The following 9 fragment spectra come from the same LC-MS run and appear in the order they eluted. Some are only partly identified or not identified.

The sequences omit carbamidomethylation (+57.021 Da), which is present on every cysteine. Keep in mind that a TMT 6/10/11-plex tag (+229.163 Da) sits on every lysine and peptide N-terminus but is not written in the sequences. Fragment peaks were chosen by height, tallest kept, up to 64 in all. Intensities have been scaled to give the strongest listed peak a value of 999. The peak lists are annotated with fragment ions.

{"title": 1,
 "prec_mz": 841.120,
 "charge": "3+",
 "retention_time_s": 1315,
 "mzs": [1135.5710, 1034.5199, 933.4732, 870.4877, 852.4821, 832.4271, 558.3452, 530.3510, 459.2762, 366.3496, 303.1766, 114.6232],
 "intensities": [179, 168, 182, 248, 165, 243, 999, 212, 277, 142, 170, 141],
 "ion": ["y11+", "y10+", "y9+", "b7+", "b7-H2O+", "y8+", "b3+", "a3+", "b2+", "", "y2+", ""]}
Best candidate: TQVPGGTVTITTTTTGGTSVQQR selected as M+1
Assignment confidence: 0.90
Species: Danio rerio; Order not fixed by the main ion series: T1-Q2, P4-T7, V8-T12, G16-Q21, Q22-R23

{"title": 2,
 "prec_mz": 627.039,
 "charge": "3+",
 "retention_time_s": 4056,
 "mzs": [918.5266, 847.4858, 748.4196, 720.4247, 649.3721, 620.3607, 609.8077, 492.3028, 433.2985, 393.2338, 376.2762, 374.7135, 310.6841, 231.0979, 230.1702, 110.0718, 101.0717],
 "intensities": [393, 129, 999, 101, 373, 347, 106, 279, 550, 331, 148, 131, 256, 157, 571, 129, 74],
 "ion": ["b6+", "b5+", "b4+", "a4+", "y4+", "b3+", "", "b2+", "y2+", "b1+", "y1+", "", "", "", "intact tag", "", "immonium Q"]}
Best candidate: YVQQVAVVITDGK selected as M+1
Assignment confidence: 0.99
Species: Danio rerio; Order not fixed by the main ion series: V7-I9, T10-D11

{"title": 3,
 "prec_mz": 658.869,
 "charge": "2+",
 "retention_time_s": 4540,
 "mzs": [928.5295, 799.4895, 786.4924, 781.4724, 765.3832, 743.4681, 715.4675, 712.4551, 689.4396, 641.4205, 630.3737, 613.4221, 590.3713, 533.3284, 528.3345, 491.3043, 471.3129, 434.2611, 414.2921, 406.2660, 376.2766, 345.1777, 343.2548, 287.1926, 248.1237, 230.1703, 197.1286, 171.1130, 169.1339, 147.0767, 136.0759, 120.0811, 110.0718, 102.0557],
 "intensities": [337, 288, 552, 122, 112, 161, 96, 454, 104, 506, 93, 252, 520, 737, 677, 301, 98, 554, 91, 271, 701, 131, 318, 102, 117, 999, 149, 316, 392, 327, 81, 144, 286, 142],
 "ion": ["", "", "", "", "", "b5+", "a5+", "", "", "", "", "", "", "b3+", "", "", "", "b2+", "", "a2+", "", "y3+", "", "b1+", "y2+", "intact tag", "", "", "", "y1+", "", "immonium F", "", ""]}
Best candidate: GFVPLPMPTQ selected as M+1
Assignment confidence: 0.99
Species: Danio rerio; Order not fixed by the main ion series: P4-L5, P6-M7

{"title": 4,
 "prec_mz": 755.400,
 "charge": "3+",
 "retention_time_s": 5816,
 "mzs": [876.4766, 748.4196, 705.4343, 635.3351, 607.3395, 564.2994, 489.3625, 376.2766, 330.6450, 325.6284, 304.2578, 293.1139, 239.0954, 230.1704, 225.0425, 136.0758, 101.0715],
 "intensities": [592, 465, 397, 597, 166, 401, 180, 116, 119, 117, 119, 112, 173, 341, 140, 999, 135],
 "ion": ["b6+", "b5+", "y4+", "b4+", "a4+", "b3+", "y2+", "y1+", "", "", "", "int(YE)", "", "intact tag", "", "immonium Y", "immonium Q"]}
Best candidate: GYNALQYYENLSELK selected as M+1
Assignment confidence: 0.85
Runners-up: GYNALQYYEN[+0.9840]LSELK (prob. 0.15)
Either deamidation, or the instrument picked a heavier isotope.
Species: Danio rerio; Order not fixed by the main ion series: G1-N3, Y7-L11, S12-E13

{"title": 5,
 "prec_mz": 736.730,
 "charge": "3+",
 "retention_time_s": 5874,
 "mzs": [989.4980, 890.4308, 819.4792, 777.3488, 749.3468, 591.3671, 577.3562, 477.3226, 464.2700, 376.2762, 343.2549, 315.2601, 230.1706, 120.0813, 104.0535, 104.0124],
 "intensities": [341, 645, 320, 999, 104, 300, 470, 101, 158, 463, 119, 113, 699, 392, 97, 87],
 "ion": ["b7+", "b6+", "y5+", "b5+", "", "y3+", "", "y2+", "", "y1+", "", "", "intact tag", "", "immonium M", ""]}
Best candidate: SDDTELVMGLVDLNTK
Assignment confidence: 0.90
Species: Danio rerio; Termini: one end was not made by the enzyme; Order not fixed by the main ion series: S1-E5, M8-V11, D12-L13

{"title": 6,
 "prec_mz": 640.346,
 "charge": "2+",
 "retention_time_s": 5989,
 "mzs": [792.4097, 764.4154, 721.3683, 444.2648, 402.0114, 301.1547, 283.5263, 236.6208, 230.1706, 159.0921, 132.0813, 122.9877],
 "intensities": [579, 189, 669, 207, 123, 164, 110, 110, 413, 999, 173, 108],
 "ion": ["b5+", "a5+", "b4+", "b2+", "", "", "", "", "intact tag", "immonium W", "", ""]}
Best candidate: VDYNAVAWL
Assignment confidence: 0.60

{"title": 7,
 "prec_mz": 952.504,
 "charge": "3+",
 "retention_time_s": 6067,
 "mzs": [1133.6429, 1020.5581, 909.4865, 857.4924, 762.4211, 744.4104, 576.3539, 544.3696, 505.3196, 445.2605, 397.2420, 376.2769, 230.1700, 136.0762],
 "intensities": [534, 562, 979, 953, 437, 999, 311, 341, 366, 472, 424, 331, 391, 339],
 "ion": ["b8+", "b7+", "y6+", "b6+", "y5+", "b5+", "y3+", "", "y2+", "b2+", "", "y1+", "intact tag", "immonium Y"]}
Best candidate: QSPTTIYLPTGETLDVFDAAEK selected as M+1
Assignment confidence: 0.90
Species: Danio rerio; Order not fixed by the main ion series: Q1-S2, P3-T5, P9-V16, D18-A19

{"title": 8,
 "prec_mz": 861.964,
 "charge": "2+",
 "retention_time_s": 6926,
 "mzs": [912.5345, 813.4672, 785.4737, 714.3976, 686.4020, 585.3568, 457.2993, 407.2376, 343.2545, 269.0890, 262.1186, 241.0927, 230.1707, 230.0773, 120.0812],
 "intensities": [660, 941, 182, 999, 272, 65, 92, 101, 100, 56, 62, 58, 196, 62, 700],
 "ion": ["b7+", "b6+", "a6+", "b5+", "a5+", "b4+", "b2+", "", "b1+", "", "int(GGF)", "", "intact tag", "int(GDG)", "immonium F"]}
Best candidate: LNAGEVVIGDGGFVF
Assignment confidence: 0.90
Species: Danio rerio; Termini: one end was not made by the enzyme; Order not fixed by the main ion series: A3-G4, I8-F15

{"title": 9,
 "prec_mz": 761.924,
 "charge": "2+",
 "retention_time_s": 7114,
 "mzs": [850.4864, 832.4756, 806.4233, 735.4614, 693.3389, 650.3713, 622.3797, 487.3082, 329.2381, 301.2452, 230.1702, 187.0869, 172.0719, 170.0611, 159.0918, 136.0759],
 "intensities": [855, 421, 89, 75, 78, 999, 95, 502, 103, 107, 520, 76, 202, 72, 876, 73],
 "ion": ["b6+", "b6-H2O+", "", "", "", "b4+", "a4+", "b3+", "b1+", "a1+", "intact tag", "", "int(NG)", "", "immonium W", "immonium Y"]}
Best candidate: VSAYISWINGIA
Assignment confidence: 0.70

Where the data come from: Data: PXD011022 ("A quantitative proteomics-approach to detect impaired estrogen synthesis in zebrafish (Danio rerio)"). Species sampled: Danio rerio. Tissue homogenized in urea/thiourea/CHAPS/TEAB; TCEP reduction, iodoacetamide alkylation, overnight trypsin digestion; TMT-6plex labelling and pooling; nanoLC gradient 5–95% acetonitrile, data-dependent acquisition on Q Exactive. Conditions of this sample: material: liver; time: 21 days exposure. Enzyme used for proteolysis: trypsin. Note that the instrument was Q Exactive.